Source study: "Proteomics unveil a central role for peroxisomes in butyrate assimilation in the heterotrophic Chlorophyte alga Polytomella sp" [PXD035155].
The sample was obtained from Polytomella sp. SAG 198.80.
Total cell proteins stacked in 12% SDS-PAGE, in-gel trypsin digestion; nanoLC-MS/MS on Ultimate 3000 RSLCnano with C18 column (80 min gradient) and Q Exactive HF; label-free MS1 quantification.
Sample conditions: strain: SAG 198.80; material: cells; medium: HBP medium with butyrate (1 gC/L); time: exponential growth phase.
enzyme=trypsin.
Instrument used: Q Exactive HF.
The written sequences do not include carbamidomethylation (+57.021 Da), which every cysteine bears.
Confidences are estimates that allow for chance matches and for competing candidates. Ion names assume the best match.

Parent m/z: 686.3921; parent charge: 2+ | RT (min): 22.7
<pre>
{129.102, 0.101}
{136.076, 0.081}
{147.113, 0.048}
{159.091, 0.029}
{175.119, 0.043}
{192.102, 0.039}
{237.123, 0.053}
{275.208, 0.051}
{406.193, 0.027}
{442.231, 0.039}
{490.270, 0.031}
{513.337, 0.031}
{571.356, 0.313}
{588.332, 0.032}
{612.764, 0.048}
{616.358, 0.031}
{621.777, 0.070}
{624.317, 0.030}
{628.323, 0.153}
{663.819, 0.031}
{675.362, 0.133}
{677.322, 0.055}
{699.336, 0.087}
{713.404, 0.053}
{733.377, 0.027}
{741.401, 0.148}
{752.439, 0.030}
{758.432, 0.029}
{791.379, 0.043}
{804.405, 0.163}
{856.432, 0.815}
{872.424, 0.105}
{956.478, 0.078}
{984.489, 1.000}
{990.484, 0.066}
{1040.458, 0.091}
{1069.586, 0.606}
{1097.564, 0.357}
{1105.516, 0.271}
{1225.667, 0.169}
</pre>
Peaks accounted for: b(8) (984.489), b(7) (856.432), b(9) (1097.564), b(10) (1225.667), b(5) (628.323), b(6) (741.401), y(1)-H2O (129.102), y(2) (275.208), y(1) (147.113), Imm-W (159.091)
Top hit: GRDWIIDQIKK
Assignment confidence: 99%
PTMs: none
Monoisotopic mass: 1370.7670 Da
Cleavages seen: 6 of 10
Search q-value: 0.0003
Source protein: NADH dehydrogenase [ubiquinone] flavoprotein 1, mitochondrial (PPAR00522_LOCUS14001, A0A7S0V3A3)
Protein positions: 77-87
Measured neutral mass: 1370.770 Da
Probably mixed in: YTDWENEATLK, charge 2, m/z 685.32; its peaks: y(6) (675.362), y(7) (804.405), y(8) (990.484), y(9) (1105.516)